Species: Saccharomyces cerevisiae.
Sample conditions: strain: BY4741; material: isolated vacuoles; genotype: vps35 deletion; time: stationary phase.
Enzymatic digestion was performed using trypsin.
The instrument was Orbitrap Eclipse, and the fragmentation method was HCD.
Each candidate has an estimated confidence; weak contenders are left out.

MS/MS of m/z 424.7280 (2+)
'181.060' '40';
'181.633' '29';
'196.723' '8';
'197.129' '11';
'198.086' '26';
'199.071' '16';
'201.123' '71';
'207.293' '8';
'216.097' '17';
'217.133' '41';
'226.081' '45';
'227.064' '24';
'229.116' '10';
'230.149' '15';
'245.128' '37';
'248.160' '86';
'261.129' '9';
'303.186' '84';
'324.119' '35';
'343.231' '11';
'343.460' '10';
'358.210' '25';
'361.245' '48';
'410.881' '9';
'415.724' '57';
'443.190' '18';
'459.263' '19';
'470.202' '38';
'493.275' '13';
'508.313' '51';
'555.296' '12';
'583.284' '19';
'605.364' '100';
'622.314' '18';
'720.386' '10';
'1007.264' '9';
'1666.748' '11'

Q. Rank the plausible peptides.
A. QDPFLTK, 0.99

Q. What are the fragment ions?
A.
- a2, 216.10
- internal-PF-28, 217.13
- b2-18, 226.08
- b2-17, 227.06
- y2-18, 230.15
- internal-PF, 245.13
- y2, 248.16
- y5^2+, 303.19
- b3-17, 324.12
- y3-18, 343.23
- internal-PFL, 358.21
- y3, 361.25
- p-18^2+, 415.72
- b4-18, 470.20
- y4, 508.31
- b5-18, 583.28
- y5, 605.36
- y6, 720.39

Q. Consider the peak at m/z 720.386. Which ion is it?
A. You are looking at y6 at m/z 720.386, which corresponds to the last 6 residues (DPFLTK), charge 1+.

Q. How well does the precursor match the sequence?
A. The mass error is -3.0 ppm, as the calculated m/z is 424.7293.

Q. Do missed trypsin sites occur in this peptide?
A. Zero.

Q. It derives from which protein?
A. Phosphatidylinositol 4,5-bisphosphate-binding protein SLM1 (SLM1, P40485), residues 350 to 356.